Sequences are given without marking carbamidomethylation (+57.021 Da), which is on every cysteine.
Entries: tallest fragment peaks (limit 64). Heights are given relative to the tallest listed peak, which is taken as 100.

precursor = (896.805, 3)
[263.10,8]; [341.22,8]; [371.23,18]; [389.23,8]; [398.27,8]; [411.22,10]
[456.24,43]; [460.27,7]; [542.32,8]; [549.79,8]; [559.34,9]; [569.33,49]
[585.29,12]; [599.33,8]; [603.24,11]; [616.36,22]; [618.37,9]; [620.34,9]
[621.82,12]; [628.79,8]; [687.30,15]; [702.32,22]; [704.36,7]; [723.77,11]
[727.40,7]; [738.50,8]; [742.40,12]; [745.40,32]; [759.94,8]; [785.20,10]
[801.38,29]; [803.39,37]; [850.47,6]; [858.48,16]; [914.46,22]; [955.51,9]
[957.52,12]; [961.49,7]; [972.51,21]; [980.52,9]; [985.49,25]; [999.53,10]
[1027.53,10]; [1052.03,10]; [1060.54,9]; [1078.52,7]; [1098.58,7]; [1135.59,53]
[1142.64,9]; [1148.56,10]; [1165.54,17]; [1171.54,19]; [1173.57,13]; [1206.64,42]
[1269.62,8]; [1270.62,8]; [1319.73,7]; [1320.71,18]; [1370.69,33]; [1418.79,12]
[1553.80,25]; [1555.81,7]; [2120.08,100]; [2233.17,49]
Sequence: DGAVLLPM[Oxidation]TAGEVVLAYNLEGVAELK - high, 99%
PTMs: oxidation on M8
Chemical formula: C120H198N28O39S
Calculated mass: 2687.4092 Da
Intensity explained: 60%
Neutral mass: 2687.393 Da
Residues whose order the peaks leave open: D1-L5, P7-T9, G11-E12, E24-K26
Labelled peaks:
[263.10,8] "unknown"; [341.22,8] "unknown"; [371.23,18] "y3-H2O"; [389.23,8] "y3"; [398.27,8] "unknown"; [411.22,10] "unknown"
[456.24,43] "b5"; [460.27,7] "y4"; [542.32,8] "y5-NH3"; [549.79,8] "unknown"; [559.34,9] "y5"; [569.33,49] "b6"
[585.29,12] "unknown"; [599.33,8] "y6-NH3"; [603.24,11] "internal-PM[Oxidation]TAGE"; [616.36,22] "y6"; [618.37,9] "unknown"; [620.34,9] "unknown"
[621.82,12] "unknown"; [628.79,8] "unknown"; [687.30,15] "unknown"; [702.32,22] "unknown"; [704.36,7] "unknown"; [723.77,11] "unknown"
[727.40,7] "y7-H2O"; [738.50,8] "unknown"; [742.40,12] "unknown"; [745.40,32] "y7"; [759.94,8] "unknown"; [785.20,10] "unknown"
[801.38,29] "unknown"; [803.39,37] "unknown"; [850.47,6] "unknown"; [858.48,16] "y8"; [914.46,22] "b9"; [955.51,9] "y9-NH3"
[957.52,12] "unknown"; [961.49,7] "unknown"; [972.51,21] "y9"; [980.52,9] "unknown"; [985.49,25] "b10"; [999.53,10] "unknown"
[1027.53,10] "unknown"; [1052.03,10] "y20-NH3^2"; [1060.54,9] "y20^2"; [1078.52,7] "unknown"; [1098.58,7] "unknown"; [1135.59,53] "y10"
[1142.64,9] "unknown"; [1148.56,10] "unknown"; [1165.54,17] "unknown"; [1171.54,19] "b12"; [1173.57,13] "unknown"; [1206.64,42] "y11"
[1269.62,8] "unknown"; [1270.62,8] "b13"; [1319.73,7] "y12"; [1320.71,18] "unknown"; [1370.69,33] "unknown"; [1418.79,12] "y13"
[1553.80,25] "b16"; [1555.81,7] "unknown"; [2120.08,100] "y20"; [2233.17,49] "y21"

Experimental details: Proteins were proteolysed with trypsin. Spectrometer: timsTOF Pro.